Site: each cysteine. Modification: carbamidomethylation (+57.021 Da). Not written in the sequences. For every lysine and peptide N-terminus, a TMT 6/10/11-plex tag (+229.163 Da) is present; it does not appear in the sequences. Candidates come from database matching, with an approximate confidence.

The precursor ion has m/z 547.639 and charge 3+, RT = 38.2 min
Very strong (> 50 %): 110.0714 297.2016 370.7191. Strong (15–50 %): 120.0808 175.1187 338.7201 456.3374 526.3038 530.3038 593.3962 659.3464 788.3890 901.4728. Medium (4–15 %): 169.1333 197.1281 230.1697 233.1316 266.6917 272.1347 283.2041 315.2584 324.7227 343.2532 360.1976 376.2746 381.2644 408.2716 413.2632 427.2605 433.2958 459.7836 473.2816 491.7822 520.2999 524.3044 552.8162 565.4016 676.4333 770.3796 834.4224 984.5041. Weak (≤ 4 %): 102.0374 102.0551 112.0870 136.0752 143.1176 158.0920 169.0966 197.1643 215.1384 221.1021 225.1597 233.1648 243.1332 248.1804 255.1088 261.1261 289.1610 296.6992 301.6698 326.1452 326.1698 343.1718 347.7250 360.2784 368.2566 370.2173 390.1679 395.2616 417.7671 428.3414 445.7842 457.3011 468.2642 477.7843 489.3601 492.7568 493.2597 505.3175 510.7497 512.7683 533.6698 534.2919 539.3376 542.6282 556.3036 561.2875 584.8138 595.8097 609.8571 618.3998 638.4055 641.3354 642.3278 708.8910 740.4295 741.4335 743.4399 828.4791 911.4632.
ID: ILHM[Oxidation]IEEGLANR
P(correct): 99%
Bonds covered: 11 of 11; Observed mass: 1639.895 Da
Peak assignments: imm E (102.0551), imm H (110.0714), imm R-NH3 (112.0870), y1-NH3 (158.0920), y1 (175.1187), IE-CO internal (215.1384), tag ion (230.1697), M[Oxidation]I-CO internal (233.1316), IE internal (243.1332), M[Oxidation]I internal (261.1261), y2-NH3 (272.1347), y2 (289.1610), b3^2+ (297.2016), a1 (315.2584), y3-NH3 (343.1718), b1 (343.2532), y3 (360.1976), b4^2+ (370.7191), M[Oxidation]IE internal (390.1679), b5^2+ (427.2605), a2 (428.3414), b2 (456.3374), y4 (473.2816), b6^2+ (491.7822), parent-CH4SO^3+ (526.3038), y5 (530.3038), b7^2+ (556.3036), a3 (565.4016), b8^2+ (584.8138), b3 (593.3962), y6-H2O (641.3354), y6 (659.3464), b4-CH4SO (676.4333), b4 (740.4295), y7-H2O (770.3796), y7 (788.3890), y8 (901.4728), y9-CH4SO (984.5041)

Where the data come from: The biological material was derived from Oceanidesulfovibrio marinus. Sample details: run type: fraction series; strain: CS1; material: cells. The digest was prepared with trypsin. Recorded with HCD fragmentation (instrument: Q Exactive Plus).